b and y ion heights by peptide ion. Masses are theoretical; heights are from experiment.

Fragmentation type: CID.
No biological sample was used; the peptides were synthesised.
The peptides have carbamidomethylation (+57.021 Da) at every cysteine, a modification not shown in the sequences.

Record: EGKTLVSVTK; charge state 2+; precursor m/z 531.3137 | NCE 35
1. [187.071]=321 (b2)
2. [248.160]=214 (y2)
3. [265.153]=18 (b5^2+)
4. [315.166]=89 (b3)
5. [323.710]=36 (y6^2+)
6. [347.229]=107 (y3)
7. [374.234]=54 (y7^2+)
8. [407.737]=54 (b8^2+)
9. [416.214]=125 (b4)
10. [434.261]=696 (y4)
11. [438.282]=321 (y8^2+)
12. [458.261]=250 (b9^2+)
13. [466.792]=999 (y9^2+)
14. [628.366]=143 (b6)
15. [646.413]=482 (y6)
16. [715.398]=89 (b7)
17. [747.461]=999 (y7)
18. [814.467]=107 (b8)
19. [875.556]=36 (y8)
20. [915.515]=161 (b9)
21. [932.578]=107 (y9)

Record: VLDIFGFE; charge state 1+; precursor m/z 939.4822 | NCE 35
1. [295.129]=30 (y2)
2. [328.187]=50 (b3)
3. [352.150]=50 (y3)
4. [441.271]=40 (b4)
5. [499.219]=270 (y4)
6. [588.339]=250 (b5)
7. [612.303]=80 (y5)
8. [645.361]=210 (b6)
9. [727.330]=70 (y6)
10. [792.429]=999 (b7)

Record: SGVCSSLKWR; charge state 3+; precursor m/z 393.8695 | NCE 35
1. [145.061]=50 (b2)
2. [244.129]=40 (b3)
3. [245.150]=10 (y3^2+)
4. [345.208]=20 (y5^2+)
5. [361.198]=30 (y2)
6. [468.740]=999 (y7^2+)
7. [489.293]=20 (y3)
8. [518.274]=849 (y8^2+)
9. [546.785]=280 (y9^2+)

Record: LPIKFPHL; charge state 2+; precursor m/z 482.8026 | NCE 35
1. [211.144]=60 (b2)
2. [269.161]=30 (y2)
3. [324.228]=30 (b3)
4. [366.214]=20 (y3)
5. [377.734]=30 (y6^2+)
6. [417.255]=380 (b7^2+)
7. [426.261]=999 (y7^2+)
8. [452.323]=40 (b4)
9. [513.282]=40 (y4)
10. [599.392]=10 (b5)
11. [641.377]=60 (y5)
12. [754.461]=80 (y6)
13. [833.503]=40 (b7)
14. [851.514]=50 (y7)

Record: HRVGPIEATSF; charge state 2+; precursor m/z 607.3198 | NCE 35
1. [253.118]=219 (y2)
2. [274.159]=12 (b5^2+)
3. [294.167]=256 (b2)
4. [330.701]=61 (b6^2+)
5. [354.166]=73 (y3)
6. [393.236]=85 (b3)
7. [395.222]=305 (b7^2+)
8. [425.203]=49 (y4)
9. [430.741]=731 (b8^2+)
10. [450.257]=146 (b4)
11. [481.264]=999 (b9^2+)
12. [524.780]=938 (b10^2+)
13. [547.310]=24 (b5)
14. [554.246]=219 (y5)
15. [660.394]=378 (b6)
16. [764.383]=61 (y7)
17. [789.437]=463 (b7)
18. [821.404]=49 (y8)
19. [860.474]=463 (b8)
20. [920.472]=158 (y9)
21. [961.521]=219 (b9)
22. [1048.553]=37 (b10)
23. [1076.573]=49 (y10)

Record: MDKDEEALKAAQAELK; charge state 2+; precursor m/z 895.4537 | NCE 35
1. [260.197]=30 (y2)
2. [375.170]=40 (b3)
3. [389.239]=20 (y3)
4. [460.277]=80 (y4)
5. [486.298]=20 (y9^2+)
6. [490.197]=130 (b4)
7. [566.271]=20 (b10^2+)
8. [588.335]=80 (y5)
9. [601.790]=40 (b11^2+)
10. [619.239]=80 (b5)
11. [650.859]=50 (y12^2+)
12. [659.372]=190 (y6)
13. [665.819]=30 (b12^2+)
14. [701.338]=30 (b13^2+)
15. [708.372]=110 (y13^2+)
16. [730.409]=519 (y7)
17. [748.282]=160 (b6)
18. [765.859]=90 (b14^2+)
19. [772.420]=999 (y14^2+)
20. [819.319]=130 (b7)
21. [822.401]=240 (b15^2+)
22. [829.933]=100 (y15^2+)
23. [858.504]=410 (y8)
24. [932.403]=350 (b8)
25. [971.588]=200 (y9)
26. [1042.625]=270 (y10)
27. [1060.498]=180 (b9)
28. [1131.535]=110 (b10)
29. [1171.668]=190 (y11)
30. [1202.572]=140 (b11)
31. [1300.711]=180 (y12)
32. [1330.631]=100 (b12)
33. [1401.668]=60 (b13)
34. [1415.738]=130 (y13)
35. [1530.710]=160 (b14)
36. [1643.795]=30 (b15)

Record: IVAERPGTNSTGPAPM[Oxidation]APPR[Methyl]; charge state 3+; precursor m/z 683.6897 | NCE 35
1. [213.160]=30 (b2)
2. [284.197]=40 (b3)
3. [285.174]=20 (b5^2+)
4. [286.187]=40 (y2)
5. [301.160]=60 (y5^2+)
6. [333.700]=20 (b6^2+)
7. [349.686]=599 (y6^2+)
8. [362.211]=10 (b7^2+)
9. [383.240]=130 (y3)
10. [385.205]=30 (y7^2+)
11. [412.735]=20 (b8^2+)
12. [413.239]=30 (b4)
13. [433.731]=330 (y8^2+)
14. [454.277]=160 (y4)
15. [462.242]=360 (y9^2+)
16. [469.756]=50 (b9^2+)
17. [512.766]=80 (y10^2+)
18. [513.272]=80 (b10^2+)
19. [556.282]=140 (y11^2+)
20. [563.796]=170 (b11^2+)
21. [569.341]=210 (b5)
22. [592.307]=260 (b12^2+)
23. [601.313]=110 (y5)
24. [613.303]=200 (y12^2+)
25. [640.833]=210 (b13^2+)
26. [663.827]=240 (y13^2+)
27. [666.393]=619 (b6)
28. [676.352]=140 (b14^2+)
29. [698.365]=500 (y6)
30. [723.415]=90 (b7)
31. [724.878]=40 (b15^2+)
32. [740.864]=200 (y15^2+)
33. [769.403]=60 (y7)
34. [798.396]=80 (b16^2+)
35. [818.915]=60 (y16^2+)
36. [824.462]=30 (b8)
37. [833.914]=180 (b17^2+)
38. [866.455]=310 (y8)
39. [882.441]=90 (b18^2+)
40. [883.436]=110 (y17^2+)
41. [918.955]=999 (y18^2+)
42. [923.477]=310 (y9)
43. [930.967]=60 (b19^2+)
44. [938.505]=200 (b9)
45. [968.489]=70 (y19^2+)
46. [1024.524]=30 (y10)
47. [1025.537]=50 (b10)
48. [1126.585]=130 (b11)
49. [1183.607]=160 (b12)
50. [1351.696]=100 (b14)

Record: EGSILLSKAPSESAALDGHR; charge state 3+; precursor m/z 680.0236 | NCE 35
1. [274.103]=40 (b3)
2. [312.178]=20 (y2)
3. [334.677]=40 (y6^2+)
4. [369.199]=370 (y3)
5. [370.196]=130 (y7^2+)
6. [387.187]=20 (b4)
7. [413.712]=60 (y8^2+)
8. [414.745]=20 (b8^2+)
9. [478.233]=20 (y9^2+)
10. [484.226]=280 (y4)
11. [500.271]=90 (b5)
12. [521.749]=20 (y10^2+)
13. [542.306]=30 (b11^2+)
14. [570.276]=160 (y11^2+)
15. [597.310]=340 (y5)
16. [605.794]=100 (y12^2+)
17. [606.827]=150 (b12^2+)
18. [613.356]=110 (b6)
19. [650.343]=50 (b13^2+)
20. [668.347]=749 (y6)
21. [669.842]=310 (y13^2+)
22. [700.388]=30 (b7)
23. [713.358]=729 (y14^2+)
24. [721.380]=130 (b15^2+)
25. [739.385]=110 (y7)
26. [769.900]=999 (y15^2+)
27. [777.922]=20 (b16^2+)
28. [826.417]=779 (y8)
29. [828.483]=60 (b8)
30. [835.436]=20 (b17^2+)
31. [863.947]=10 (b18^2+)
32. [882.984]=110 (y17^2+)
33. [899.520]=160 (b9)
34. [932.476]=40 (b19^2+)
35. [955.010]=20 (y19^2+)
36. [955.459]=40 (y9)
37. [996.572]=20 (b10)
38. [1042.491]=30 (y10)
39. [1139.544]=90 (y11)
40. [1210.581]=30 (y12)
41. [1212.647]=30 (b12)
42. [1370.716]=20 (b14)

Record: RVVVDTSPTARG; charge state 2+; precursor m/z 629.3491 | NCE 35
1. [355.245]=20 (b3)
2. [454.314]=50 (b4)
3. [478.264]=10 (b9^2+)
4. [501.278]=40 (y5)
5. [501.764]=20 (y10^2+)
6. [569.341]=839 (b5)
7. [588.310]=30 (y6)
8. [591.833]=210 (b11^2+)
9. [670.388]=30 (b6)
10. [689.358]=999 (y7)
11. [757.420]=140 (b7)
12. [804.385]=50 (y8)
13. [903.453]=40 (y9)
14. [955.521]=30 (b9)
15. [1002.521]=70 (y10)
16. [1026.558]=40 (b10)
17. [1101.590]=80 (y11)